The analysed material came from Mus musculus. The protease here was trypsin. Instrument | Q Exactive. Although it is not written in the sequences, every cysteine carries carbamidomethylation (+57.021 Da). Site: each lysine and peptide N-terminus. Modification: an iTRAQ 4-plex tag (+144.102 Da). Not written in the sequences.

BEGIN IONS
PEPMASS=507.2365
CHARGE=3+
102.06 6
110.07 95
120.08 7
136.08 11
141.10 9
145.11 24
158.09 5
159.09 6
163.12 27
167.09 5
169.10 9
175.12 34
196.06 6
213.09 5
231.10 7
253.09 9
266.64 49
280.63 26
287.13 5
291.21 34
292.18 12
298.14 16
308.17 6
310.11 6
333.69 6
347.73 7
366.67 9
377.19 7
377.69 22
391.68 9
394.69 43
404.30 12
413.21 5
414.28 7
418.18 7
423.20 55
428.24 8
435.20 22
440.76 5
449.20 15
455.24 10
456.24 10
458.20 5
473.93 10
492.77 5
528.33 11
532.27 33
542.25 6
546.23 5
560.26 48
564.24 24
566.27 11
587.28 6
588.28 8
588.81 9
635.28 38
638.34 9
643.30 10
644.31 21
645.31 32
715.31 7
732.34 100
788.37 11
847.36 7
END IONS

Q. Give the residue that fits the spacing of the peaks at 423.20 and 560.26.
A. The gap is 137.06, which matches histidine (H), residue mass 137.06.

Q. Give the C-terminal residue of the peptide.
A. R = arginine.

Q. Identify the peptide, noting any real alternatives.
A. YDHLDPAEMER
Estimated probability: 99%

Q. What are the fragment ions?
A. 175.12: y1; 435.20: y3; 564.24: y4; 635.28: y5; 732.34: y6; 366.67: y6(2+); 847.36: y7; 308.17: b1; 423.20: b2; 560.26: b3; 280.63: b3(2+); 788.37: b5; 394.69: b5(2+); 158.09: y1-NH3; 287.13: y2-NH3; 418.18: y3-NH3; 546.23: y4-H2O; 715.31: y6-NH3; 542.25: b3-H2O; 532.27: a3; 141.10: internal-PA-CO; 169.10: internal-PA; 213.09: internal-DP; 253.09: internal-DH; 298.14: internal-PAE; 102.06: immonium E; 110.07: immonium H; 136.08: immonium Y; 145.11: tag ion